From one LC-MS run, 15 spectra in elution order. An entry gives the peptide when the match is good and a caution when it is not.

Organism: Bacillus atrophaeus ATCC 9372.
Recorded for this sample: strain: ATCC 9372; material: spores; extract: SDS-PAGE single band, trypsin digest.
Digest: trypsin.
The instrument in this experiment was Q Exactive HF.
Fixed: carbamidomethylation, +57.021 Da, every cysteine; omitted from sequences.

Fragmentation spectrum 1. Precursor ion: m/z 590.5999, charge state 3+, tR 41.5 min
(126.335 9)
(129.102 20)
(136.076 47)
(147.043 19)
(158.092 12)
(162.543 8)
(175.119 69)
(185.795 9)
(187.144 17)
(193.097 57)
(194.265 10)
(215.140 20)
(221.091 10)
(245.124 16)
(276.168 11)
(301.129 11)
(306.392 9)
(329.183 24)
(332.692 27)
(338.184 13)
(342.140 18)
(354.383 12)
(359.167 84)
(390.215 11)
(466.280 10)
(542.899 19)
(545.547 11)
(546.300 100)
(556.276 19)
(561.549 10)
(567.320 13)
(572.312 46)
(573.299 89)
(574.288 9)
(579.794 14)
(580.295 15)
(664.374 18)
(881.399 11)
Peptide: no peptide assigned

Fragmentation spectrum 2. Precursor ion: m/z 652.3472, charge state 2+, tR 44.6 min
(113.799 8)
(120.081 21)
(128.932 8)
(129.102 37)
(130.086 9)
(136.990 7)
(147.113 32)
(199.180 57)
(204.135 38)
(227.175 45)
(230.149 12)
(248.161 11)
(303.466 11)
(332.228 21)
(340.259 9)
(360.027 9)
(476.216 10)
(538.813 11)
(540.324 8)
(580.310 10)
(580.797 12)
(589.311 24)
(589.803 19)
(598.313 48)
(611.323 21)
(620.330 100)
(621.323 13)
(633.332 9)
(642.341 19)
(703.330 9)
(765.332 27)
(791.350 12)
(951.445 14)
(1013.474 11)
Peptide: not identified

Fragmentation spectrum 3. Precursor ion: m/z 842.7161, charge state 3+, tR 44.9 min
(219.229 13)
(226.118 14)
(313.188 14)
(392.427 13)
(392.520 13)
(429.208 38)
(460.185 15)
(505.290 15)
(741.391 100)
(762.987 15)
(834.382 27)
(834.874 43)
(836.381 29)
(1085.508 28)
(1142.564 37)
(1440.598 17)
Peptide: no confident match

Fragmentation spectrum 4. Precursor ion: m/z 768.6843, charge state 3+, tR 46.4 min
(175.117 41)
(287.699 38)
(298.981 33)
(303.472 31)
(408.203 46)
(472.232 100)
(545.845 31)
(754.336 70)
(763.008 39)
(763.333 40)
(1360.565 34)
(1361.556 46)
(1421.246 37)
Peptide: no reliable match

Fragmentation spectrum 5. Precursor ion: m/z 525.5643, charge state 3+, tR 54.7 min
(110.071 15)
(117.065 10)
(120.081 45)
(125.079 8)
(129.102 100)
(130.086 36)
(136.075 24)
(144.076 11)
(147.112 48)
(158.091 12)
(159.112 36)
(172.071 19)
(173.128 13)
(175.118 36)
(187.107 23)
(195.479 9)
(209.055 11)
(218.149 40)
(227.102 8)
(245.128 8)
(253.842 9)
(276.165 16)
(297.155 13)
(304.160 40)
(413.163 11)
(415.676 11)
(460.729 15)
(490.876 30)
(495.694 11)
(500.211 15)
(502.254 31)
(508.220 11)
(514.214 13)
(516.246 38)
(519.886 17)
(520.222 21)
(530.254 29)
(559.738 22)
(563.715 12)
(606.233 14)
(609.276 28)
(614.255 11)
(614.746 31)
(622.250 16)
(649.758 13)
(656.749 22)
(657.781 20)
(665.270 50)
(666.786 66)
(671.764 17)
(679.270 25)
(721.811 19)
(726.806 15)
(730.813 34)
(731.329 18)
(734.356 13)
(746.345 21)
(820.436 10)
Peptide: not identified

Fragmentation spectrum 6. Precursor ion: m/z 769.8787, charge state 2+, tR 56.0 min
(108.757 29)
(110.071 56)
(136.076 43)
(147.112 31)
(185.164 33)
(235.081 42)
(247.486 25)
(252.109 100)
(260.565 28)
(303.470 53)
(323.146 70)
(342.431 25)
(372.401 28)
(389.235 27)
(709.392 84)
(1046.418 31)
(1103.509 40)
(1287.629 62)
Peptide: none found

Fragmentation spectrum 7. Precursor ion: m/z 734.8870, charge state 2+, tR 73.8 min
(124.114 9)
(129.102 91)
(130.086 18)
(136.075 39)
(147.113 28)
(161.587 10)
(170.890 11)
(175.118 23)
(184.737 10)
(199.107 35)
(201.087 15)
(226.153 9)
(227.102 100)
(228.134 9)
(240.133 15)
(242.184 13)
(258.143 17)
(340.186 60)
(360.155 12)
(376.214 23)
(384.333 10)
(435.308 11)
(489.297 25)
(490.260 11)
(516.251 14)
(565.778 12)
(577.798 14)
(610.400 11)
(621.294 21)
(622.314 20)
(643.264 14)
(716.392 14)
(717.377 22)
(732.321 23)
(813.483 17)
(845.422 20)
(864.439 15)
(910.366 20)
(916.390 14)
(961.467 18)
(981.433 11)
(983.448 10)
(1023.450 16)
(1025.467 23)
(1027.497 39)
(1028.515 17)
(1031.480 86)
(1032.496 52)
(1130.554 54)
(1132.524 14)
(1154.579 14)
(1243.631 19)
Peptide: unidentified

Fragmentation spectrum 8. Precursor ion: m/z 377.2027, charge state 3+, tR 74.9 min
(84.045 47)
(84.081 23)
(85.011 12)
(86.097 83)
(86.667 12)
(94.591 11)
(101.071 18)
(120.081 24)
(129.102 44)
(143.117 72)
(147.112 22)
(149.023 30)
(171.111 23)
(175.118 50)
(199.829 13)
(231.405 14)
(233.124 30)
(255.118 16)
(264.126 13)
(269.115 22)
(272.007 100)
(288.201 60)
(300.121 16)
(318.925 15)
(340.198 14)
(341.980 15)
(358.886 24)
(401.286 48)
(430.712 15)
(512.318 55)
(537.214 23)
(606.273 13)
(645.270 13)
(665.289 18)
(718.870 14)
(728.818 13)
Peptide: none found

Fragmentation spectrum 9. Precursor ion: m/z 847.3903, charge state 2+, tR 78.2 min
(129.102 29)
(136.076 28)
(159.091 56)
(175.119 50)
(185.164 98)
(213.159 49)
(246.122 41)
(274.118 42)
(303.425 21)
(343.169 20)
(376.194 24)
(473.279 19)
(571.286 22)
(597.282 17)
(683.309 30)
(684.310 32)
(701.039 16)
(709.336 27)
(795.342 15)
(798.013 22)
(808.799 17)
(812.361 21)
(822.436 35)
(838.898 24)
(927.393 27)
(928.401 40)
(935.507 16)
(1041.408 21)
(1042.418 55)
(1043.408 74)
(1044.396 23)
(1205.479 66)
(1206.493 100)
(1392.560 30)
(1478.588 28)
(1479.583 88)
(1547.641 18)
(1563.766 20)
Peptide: no reliable match

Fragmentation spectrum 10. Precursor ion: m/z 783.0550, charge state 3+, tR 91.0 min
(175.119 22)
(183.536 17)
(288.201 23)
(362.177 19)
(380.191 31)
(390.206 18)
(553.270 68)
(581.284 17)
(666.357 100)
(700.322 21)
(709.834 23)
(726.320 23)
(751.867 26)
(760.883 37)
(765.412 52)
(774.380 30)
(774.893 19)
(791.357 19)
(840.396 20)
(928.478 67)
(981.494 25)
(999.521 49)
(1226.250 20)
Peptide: no confident match

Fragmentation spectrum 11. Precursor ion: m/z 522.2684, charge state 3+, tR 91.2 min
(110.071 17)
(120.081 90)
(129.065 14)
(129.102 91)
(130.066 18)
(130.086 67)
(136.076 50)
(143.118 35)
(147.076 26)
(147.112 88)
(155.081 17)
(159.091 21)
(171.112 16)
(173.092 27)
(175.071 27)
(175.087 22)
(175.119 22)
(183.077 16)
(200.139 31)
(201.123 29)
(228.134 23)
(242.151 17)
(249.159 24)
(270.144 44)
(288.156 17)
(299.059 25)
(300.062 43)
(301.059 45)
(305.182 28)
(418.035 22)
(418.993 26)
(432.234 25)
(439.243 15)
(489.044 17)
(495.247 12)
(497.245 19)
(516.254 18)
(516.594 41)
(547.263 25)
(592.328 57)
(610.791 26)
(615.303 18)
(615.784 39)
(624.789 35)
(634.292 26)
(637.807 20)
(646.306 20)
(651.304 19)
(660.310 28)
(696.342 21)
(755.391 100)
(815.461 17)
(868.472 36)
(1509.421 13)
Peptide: unidentified

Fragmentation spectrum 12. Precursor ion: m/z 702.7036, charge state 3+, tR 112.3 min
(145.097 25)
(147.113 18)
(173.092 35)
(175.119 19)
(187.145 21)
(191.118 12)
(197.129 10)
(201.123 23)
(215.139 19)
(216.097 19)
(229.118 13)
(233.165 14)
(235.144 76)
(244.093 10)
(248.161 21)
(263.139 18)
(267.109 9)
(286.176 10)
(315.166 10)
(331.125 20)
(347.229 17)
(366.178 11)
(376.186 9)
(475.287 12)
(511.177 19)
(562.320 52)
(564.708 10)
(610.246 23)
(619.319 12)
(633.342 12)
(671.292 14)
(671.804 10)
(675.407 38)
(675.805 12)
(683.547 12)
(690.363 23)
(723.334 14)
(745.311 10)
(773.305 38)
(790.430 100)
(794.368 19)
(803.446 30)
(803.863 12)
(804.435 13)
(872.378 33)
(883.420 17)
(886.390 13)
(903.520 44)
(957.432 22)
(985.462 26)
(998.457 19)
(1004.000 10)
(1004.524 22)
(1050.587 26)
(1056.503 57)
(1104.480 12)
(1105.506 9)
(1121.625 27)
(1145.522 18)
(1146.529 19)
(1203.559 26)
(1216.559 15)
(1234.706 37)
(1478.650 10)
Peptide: none found
A peptide near this m/z would explain some peaks: VYEDEHVLAFLDISQVTK (3+), giving y1 147.113, y2 248.161, b2 263.139, y3 347.229, y4 475.287, y5 562.320, y6 675.407, b6 773.305, y7 790.430, b7 872.378, y8 903.520, b8 985.462, y9 1050.587, b9 1056.503, y10 1121.625, y11 1234.706

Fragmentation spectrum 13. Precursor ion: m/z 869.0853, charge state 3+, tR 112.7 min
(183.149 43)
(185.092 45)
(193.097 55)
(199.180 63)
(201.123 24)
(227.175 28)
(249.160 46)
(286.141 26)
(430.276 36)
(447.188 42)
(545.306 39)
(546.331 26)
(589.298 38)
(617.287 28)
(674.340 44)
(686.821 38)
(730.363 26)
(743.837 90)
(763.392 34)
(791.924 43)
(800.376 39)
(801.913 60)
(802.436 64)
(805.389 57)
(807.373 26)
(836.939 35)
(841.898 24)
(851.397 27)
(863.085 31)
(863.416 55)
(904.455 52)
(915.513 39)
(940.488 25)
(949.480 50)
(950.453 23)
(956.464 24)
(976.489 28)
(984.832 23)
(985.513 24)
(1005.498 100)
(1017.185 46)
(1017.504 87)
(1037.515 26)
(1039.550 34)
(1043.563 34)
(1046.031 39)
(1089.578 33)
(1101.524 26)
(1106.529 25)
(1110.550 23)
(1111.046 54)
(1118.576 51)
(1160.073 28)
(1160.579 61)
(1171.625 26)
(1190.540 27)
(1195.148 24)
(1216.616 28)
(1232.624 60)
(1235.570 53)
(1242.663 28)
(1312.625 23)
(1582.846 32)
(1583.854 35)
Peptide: unassigned

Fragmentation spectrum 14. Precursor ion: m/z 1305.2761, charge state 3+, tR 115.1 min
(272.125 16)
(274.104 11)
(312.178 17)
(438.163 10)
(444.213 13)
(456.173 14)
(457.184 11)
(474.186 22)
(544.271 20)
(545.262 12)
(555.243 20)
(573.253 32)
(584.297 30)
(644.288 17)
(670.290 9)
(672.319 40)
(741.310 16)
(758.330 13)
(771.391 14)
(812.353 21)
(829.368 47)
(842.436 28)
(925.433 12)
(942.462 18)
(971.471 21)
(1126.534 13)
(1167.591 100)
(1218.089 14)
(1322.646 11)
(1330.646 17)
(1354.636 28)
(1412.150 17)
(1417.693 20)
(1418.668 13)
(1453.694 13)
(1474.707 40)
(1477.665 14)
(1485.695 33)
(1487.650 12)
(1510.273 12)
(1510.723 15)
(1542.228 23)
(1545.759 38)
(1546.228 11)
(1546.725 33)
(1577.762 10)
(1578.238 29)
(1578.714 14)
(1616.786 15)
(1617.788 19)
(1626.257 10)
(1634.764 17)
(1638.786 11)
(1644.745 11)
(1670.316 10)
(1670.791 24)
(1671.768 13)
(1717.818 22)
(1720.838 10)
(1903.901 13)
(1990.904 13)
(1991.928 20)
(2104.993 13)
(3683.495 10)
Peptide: no confident match

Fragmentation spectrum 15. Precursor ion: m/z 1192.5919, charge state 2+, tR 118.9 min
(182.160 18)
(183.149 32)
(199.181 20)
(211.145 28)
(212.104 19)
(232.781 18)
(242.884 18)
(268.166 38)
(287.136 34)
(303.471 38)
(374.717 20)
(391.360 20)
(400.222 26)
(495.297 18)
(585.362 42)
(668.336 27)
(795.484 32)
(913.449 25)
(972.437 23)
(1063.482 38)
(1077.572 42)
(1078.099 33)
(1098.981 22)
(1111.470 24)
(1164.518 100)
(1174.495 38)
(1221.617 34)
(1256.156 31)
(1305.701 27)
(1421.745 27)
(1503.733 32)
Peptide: none found